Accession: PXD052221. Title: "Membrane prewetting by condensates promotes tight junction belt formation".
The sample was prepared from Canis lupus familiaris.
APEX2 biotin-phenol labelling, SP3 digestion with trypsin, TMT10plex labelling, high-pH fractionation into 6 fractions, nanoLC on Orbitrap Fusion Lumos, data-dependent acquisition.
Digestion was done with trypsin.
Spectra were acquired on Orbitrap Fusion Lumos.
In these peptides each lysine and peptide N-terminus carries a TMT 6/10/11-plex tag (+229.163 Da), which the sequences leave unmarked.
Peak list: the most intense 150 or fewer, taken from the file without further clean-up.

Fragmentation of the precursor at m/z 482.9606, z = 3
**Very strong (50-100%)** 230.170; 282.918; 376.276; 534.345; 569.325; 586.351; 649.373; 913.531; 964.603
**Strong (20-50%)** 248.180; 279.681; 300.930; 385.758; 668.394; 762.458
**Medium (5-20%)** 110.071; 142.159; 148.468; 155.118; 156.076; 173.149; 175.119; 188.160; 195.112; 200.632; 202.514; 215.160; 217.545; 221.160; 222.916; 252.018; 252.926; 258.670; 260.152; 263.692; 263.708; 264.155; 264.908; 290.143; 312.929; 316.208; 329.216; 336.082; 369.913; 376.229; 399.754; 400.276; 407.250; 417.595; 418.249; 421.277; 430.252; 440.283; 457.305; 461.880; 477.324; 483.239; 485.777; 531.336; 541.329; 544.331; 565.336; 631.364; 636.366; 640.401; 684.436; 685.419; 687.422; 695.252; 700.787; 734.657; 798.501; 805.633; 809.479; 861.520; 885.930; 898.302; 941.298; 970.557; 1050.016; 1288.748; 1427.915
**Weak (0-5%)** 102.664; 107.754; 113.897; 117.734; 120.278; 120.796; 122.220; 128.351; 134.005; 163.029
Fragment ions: 376.276 is y1; 477.324 is y2; 534.345 is y3; 649.373 is y4; 762.458 is y5; 861.520 is y6; 457.305 is b2; 586.351 is b3; 685.419 is b4; 798.501 is b5; 399.754 is b5^2; 913.531 is b6; 970.557 is b7; 485.777 is b7^2; 258.670 is y3-H2O^2; 631.364 is y4-H2O; 440.283 is b2-NH3; 569.325 is b3-NH3; 668.394 is b4-NH3; 230.170 is whole tag
Best match: RAEVLDGTK
Confidence: 0.99
Modifications: only the fixed ones | Molecular formula: C57[13C]8H113N15[15N]2O19 | Monoisotopic mass: 1445.8608 Da | Error: -0.6 ppm | Cleavages seen: 7 of 8